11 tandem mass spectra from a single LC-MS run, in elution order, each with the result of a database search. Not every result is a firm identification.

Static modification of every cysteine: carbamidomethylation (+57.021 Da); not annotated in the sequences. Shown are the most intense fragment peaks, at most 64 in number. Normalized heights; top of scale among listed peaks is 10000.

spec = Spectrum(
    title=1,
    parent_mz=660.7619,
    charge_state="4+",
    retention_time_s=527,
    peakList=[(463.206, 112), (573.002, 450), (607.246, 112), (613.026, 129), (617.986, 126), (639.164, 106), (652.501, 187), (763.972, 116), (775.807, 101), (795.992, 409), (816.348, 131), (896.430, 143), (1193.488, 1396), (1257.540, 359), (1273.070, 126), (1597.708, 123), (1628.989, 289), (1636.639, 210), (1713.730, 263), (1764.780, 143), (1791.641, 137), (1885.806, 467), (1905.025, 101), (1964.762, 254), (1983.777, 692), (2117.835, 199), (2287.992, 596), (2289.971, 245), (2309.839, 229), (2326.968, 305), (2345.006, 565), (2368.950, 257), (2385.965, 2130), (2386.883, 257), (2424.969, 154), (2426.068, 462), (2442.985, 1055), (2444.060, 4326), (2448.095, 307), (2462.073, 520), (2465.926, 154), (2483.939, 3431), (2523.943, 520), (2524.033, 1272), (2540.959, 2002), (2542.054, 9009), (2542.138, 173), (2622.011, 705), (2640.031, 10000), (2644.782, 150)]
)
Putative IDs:
1. VGPGNHGTEGS(ph)GGERHSDTDS(ph)DRR (prob. 20%)
2. VGPGNHGTEGSGGERHS(ph)DTDS(ph)DRR (prob. 15%)
3. VGPGNHGTEGS(ph)GGERHS(ph)DTDSDRR (prob. 10%)
4. VGPGNHGTEGS(ph)GGERHSDT(ph)DSDRR (prob. 10%)
Peaks accounted for (first sequence): 2640.03 [prec]; 2483.94 [y22]; 2385.97 [y22-H3PO4]; 2540.96 [y23]; 1193.49 [y22-H3PO4 2+]; 2442.99 [y23-H3PO4]; 2523.94 [y23-NH3]; 1713.73 [b18-H3PO4]; 2386.88 [y21]; 2309.84 [b22]; 1636.64 [y14-H3PO4]; 2117.84 [y19-H3PO4]; 2465.93 [b23]; 1791.64 [y15]; 463.21 [internal-PGNHG]; 775.81 [y13-NH3 2+]

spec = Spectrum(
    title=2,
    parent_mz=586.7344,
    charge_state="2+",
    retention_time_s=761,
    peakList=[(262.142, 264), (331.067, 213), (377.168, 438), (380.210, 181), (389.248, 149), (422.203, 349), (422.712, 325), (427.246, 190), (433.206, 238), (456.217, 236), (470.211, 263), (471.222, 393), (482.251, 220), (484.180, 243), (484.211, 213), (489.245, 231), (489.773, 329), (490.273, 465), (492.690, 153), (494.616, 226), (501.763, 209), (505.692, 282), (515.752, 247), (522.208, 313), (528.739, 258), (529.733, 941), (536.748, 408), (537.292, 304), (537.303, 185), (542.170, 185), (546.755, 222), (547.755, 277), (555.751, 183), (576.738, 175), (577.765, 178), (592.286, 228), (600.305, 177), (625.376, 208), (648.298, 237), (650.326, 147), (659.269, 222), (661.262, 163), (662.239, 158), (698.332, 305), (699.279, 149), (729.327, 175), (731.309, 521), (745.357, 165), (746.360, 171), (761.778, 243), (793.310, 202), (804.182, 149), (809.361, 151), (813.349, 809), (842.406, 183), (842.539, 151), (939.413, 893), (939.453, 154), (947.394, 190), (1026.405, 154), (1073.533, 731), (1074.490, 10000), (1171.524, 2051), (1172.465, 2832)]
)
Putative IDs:
1. YS(ph)PPRDDDK (prob. 90%)
Chemical formula: C46H70N13O21P
Bonds covered: 5 of 8
Peaks accounted for: 1172.47 [prec]; 813.35 [b7-H3PO4]; 377.17 [y3]; 698.33 [b6-H3PO4]; 262.14 [y2]; 648.30 [y5]; 456.22 [y8-H3PO4 2+]; 331.07 [b2]; 842.41 [y7]; 745.36 [y6]

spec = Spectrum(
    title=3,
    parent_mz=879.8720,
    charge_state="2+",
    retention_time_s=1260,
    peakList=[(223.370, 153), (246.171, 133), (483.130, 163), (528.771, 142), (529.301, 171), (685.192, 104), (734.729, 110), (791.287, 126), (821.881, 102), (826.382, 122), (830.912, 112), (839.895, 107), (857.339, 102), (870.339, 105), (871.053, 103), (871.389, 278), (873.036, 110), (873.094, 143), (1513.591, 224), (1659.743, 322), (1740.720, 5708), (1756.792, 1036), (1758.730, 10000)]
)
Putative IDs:
1. EQY(ph)SDAPEEIRDAR (prob. 60%)
Peaks accounted for: 1758.73 [prec]; 1513.59 [b12]; 483.13 [b3-H2O]; 528.77 [y9 2+]; 685.19 [b5-H2O]

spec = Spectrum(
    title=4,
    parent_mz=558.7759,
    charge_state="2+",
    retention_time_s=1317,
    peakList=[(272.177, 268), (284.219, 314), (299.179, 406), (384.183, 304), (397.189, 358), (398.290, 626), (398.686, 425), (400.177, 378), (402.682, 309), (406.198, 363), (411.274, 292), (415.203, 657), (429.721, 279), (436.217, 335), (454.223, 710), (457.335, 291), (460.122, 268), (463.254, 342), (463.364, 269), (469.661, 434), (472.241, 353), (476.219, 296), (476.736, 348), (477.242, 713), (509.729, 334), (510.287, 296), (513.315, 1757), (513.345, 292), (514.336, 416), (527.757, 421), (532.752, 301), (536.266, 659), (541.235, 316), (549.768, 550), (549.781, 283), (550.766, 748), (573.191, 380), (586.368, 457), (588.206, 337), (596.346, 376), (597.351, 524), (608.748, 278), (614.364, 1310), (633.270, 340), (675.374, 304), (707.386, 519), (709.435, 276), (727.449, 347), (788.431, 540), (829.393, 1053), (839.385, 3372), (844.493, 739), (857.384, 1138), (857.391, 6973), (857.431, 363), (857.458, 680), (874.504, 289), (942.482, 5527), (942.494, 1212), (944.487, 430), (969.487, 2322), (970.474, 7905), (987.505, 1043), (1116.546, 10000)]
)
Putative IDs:
1. RKLDTY(ph)LQ (prob. 99%)
Chemical formula: C46H78N13O17P
Bonds covered: 5 of 7
Peaks accounted for: 1116.55 [prec]; 970.47 [b7]; 857.39 [b6]; 942.48 [a7]; 839.39 [b6-H2O]; 513.32 [b4]; 614.36 [b5]; 829.39 [a6]; 398.29 [b3]; 549.77 [prec-H2O 2+]; 586.37 [a5]; 596.35 [b5-H2O]; 476.74 [b7-H2O 2+]

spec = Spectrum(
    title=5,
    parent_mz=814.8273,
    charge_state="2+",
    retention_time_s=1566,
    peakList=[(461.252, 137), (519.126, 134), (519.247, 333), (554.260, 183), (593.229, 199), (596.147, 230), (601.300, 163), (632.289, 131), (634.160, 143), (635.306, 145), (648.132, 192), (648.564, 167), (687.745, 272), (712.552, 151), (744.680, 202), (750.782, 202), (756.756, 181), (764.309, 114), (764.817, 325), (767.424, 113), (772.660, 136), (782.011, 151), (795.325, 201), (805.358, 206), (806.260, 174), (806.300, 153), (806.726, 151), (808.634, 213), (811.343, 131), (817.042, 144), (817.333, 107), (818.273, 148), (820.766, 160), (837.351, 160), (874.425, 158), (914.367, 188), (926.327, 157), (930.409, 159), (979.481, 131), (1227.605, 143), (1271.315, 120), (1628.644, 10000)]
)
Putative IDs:
1. KFYDY(ph)EANMPDR (prob. 85%)
Chemical formula: C69H98N17O25PS
Bonds covered: 4 of 11
Peaks accounted for: 1628.64 [prec]; 750.78 [y11 2+]; 554.26 [b4]; 926.33 [b6]; 806.30 [prec-NH3 2+]; 632.29 [y5]

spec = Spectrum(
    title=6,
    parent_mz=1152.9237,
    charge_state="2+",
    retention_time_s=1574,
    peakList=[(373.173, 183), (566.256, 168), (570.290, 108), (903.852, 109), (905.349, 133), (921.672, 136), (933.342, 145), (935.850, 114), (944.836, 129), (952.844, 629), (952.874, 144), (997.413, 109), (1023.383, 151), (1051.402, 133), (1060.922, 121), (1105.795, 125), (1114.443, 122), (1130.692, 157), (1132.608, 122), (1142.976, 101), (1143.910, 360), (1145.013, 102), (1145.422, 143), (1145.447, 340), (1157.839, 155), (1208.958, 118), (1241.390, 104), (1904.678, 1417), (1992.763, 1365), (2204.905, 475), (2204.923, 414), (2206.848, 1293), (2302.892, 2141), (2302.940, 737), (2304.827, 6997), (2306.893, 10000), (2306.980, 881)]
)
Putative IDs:
1. GEDVPS(ph)EEEEEEENGFEDR (prob. 60%)
Peaks accounted for: 2304.83 [prec]; 1904.68 [y15]; 952.84 [y15 2+]; 1143.91 [prec-H2O 2+]; 566.26 [y4]; 903.85 [y15-H3PO4 2+]

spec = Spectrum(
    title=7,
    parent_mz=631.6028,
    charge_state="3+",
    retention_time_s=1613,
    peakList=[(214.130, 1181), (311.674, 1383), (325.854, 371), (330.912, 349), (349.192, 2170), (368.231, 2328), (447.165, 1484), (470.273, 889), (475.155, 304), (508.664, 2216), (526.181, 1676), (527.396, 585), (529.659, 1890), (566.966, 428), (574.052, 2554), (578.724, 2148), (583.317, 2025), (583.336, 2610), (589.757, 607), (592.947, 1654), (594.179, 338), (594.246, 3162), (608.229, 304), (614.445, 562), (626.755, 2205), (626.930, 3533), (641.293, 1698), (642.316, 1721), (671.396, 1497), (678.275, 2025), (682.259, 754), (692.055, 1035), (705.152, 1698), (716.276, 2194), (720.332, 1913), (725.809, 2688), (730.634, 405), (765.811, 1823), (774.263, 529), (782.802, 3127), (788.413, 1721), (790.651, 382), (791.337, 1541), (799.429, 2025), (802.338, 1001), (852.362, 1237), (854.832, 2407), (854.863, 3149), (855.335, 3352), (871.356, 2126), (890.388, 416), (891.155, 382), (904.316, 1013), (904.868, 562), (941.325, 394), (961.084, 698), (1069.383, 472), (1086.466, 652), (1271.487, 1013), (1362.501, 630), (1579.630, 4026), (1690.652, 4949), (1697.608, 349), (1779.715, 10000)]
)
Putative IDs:
1. LAEQAERY(ph)DDMAAAMK (prob. 90%)
Chemical formula: C75H122N21O30PS2
Bonds covered: 7 of 15
Peaks accounted for: 1779.72 [y15]; 1690.65 [y14-H2O]; 1579.63 [y13]; 855.34 [y14 2+ iso1]; 854.83 [y14 2+]; 349.19 [y3]; 642.32 [b6]; 852.36 [y8]; 1271.49 [b10]; 682.26 [y11-NH3 2+]

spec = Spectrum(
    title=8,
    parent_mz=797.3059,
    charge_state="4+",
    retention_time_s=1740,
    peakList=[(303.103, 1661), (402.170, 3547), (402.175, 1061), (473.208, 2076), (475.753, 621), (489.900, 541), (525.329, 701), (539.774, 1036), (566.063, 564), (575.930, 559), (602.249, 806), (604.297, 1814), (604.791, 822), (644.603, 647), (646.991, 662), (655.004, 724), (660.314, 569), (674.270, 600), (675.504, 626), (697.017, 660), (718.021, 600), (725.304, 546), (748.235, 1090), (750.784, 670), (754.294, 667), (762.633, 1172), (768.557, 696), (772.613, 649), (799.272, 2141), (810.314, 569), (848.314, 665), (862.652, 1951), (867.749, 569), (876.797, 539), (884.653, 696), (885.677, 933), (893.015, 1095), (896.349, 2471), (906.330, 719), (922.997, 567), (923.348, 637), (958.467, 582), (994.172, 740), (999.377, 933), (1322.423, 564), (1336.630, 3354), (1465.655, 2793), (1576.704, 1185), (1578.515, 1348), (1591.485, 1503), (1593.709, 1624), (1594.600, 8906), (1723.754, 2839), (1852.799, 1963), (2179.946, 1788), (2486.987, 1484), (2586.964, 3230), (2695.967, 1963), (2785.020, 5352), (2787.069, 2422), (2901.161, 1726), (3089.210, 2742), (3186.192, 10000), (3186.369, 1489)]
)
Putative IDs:
1. M(ox)EVAEPS(ph)S(ph)PTEEEEEEEEHSAEPRPR (prob. 80%)
2. M(ox)EVAEPSS(ph)PT(ph)EEEEEEEEHSAEPRPR (prob. 5%)
Peaks accounted for (first sequence): 1336.63 [y11]; 1723.75 [y14]; 1465.66 [y12]; 1852.80 [y15]; 604.30 [y10 2+]; 2179.95 [y18]; 1576.70 [y13-H2O]; 539.77 [y9 2+]; 525.33 [y4]

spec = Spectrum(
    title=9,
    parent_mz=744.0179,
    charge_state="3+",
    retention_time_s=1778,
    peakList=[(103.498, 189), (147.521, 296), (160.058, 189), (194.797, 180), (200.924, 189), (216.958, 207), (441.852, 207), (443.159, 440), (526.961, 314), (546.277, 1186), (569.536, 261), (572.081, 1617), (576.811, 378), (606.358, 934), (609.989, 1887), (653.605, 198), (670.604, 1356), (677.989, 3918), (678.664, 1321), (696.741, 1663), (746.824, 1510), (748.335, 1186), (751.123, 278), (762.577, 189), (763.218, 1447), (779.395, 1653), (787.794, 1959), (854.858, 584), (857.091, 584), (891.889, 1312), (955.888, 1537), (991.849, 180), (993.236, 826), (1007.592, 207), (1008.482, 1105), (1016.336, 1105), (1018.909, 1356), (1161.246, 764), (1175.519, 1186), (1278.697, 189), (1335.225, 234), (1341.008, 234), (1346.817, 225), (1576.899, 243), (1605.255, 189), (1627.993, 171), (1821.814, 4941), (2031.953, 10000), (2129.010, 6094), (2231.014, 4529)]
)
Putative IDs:
1. TPPLITDYREY(ph)HTDTTVK (prob. 70%)
2. TPPLITDY(ph)REYHTDTTVK (prob. 20%)
Peaks accounted for (first sequence): 2031.95 [y16]; 2129.01 [y17]; 1821.81 [y14]; 677.99 [y16 3+]; 746.82 [y11 2+]; 891.89 [b14 2+]; 546.28 [y5-NH3]; 854.86 [y13 2+]

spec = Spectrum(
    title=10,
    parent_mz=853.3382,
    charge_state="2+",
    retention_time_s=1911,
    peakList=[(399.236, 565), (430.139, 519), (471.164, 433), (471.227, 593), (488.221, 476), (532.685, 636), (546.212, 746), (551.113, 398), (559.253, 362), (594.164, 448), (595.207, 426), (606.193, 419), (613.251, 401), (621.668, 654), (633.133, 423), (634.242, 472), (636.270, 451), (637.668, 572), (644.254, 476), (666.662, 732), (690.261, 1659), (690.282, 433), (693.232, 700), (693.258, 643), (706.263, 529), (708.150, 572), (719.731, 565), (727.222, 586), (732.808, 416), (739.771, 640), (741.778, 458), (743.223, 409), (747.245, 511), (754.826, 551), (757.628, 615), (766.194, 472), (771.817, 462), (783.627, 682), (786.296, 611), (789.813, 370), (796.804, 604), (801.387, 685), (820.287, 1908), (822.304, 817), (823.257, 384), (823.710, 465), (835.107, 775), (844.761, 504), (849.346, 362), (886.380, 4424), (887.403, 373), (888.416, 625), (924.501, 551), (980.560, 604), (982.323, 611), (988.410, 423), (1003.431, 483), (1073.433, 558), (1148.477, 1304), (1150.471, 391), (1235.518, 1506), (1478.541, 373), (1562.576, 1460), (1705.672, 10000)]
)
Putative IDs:
1. GAVY(ph)SFDPVGSY(ph)QR (prob. 99%)
Chemical formula: C70H102N18O28P2
Bonds covered: 7 of 13
Peaks accounted for: 1705.67 [prec]; 886.38 [y7]; 820.29 [b7]; 690.26 [y5]; 1235.52 [y10]; 1148.48 [y9]; 546.21 [y3]; 739.77 [y11 2+]; 1073.43 [b10]; 430.14 [internal-VY(ph)S]; 471.16 [b4]; 1478.54 [y11]

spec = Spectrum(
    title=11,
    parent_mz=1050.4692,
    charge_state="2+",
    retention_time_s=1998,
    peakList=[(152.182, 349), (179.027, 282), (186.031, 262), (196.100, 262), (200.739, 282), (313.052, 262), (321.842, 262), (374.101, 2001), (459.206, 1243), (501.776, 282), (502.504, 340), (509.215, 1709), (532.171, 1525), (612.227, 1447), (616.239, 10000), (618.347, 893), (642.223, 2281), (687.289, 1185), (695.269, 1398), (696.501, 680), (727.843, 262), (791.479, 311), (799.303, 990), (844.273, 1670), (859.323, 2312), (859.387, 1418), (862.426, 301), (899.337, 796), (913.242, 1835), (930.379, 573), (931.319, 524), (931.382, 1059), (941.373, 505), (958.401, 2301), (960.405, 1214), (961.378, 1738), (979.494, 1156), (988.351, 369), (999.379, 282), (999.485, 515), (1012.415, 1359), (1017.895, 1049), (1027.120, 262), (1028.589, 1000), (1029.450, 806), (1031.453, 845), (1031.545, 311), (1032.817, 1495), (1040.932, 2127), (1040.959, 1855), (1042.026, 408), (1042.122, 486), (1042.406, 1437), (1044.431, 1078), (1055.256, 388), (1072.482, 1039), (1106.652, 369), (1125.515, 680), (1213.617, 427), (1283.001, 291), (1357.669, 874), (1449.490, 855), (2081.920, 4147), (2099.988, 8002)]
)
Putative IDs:
1. NETGGGEGVEVLVNEPY(ph)EK (prob. 90%)
Chemical formula: C86H135N22O37P
Bonds covered: 5 of 18
Peaks accounted for: 616.24 [y4]; 859.32 [y6]; 958.40 [y7]; 1012.42 [b11-NH3]; 1029.45 [b11]; 1125.52 [b12-NH3]; 930.38 [b10]; 941.37 [y7-NH3]

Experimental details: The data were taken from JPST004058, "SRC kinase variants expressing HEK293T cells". The sample was prepared from Homo sapiens. The sample: strain: HEK293T; material: cell lysate; extract: TiO2 phosphopeptide enrichment. Cleavage enzyme: trypsin.